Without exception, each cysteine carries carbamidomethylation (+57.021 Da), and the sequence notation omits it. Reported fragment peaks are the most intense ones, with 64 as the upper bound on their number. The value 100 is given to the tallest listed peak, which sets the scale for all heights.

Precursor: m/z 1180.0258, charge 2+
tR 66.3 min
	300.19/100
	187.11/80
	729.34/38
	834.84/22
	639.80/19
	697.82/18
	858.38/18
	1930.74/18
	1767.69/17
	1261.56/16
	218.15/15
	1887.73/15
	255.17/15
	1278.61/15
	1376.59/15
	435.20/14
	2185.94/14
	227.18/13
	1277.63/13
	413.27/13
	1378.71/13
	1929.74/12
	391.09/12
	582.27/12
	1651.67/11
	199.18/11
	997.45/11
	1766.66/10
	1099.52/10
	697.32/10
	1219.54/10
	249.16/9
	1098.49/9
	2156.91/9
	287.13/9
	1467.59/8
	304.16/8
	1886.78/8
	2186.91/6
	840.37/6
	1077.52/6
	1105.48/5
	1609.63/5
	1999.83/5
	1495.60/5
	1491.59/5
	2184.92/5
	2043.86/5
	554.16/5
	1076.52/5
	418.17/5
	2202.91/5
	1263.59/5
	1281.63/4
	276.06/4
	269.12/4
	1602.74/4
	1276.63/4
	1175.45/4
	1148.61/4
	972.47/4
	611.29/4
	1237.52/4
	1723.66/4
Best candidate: SVLLYDCDDYTREFFMER
Certainty: 99%
Mods: only the fixed ones; Precursor mass error: +3.1 ppm; Intensity explained: 61%; From protein: EF-hand domain-containing protein (LMXM_08_1120, E9AMI2); Species: Leishmania mexicana
Ions assigned:
b3 300.19
b2 187.11
y5 729.34
y12++ 834.84
y9++ 639.80
y6 858.38
y14-NH3 isotope 1930.74
y9-NH3 1261.56
y10-NH3 1376.59
y3 435.20
internal LL 227.18
b4 413.27
y14-NH3 1929.74
internal DCD 391.09
y4 582.27
internal LL-CO 199.18
y7-NH3 997.45
y10++ 697.32
y8-NH3 1098.49
y2-NH3 287.13
y2 304.16
y6-H2O 840.37
b17 2184.92
internal YDCD 554.16
y3-NH3 418.17
internal DC 276.06

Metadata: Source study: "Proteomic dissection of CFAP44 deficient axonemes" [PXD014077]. The analysed material came from Leishmania mexicana MHOM/GT/2001/U1103. Conditions of this sample: strain: MHOM/GT/2001/U1103 Cas9 T7; material: flagellar skeletons (axonemes) of promastigotes; genotype: parental (Cas9 T7); extract: detergent- and salt-insoluble flagellar skeleton fraction. The proteins underwent trypsin digestion. Tandem mass spectra were obtained on Q Exactive by means of HCD fragmentation.